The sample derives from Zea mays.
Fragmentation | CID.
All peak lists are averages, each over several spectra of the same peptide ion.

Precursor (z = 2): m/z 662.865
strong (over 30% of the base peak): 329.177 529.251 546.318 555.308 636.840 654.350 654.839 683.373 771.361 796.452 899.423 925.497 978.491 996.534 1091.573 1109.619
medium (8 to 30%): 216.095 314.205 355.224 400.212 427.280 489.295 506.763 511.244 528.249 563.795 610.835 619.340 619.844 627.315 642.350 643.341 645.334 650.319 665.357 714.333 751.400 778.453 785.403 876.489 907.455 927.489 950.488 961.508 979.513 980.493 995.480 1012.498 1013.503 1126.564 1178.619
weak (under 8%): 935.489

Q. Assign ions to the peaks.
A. 489.295: y5, 546.318: y6 +G, 683.373: y7 +H, 796.452: y8 +L, 925.497: y9 +E, 996.534: y10 +A, 1109.619: y11 +L, 555.308: y11(2+), 619.340: y12(2+) +Q, 216.095: b2 +SQ, 329.177: b3 +L, 400.212: b4 +A, 529.251: b5 +E, 642.350: b6 +L, 907.455: b9 +HGA, 978.491: b10 +A, 1091.573: b11 +L, 1178.619: b12 +S, 665.357: y7-H2O, 778.453: y8-H2O, 979.513: y10-NH3, 610.835: y12-NH3(2+), 511.244: b5-H2O, 950.488: a10, 654.350: precursor-NH3(2+)

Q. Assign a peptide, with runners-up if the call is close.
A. {"SQLAELHGAALSK": "very high"}

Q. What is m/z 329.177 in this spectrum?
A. That's b3 at m/z 329.177, in other words the first 3 residues (SQL), charge 1+.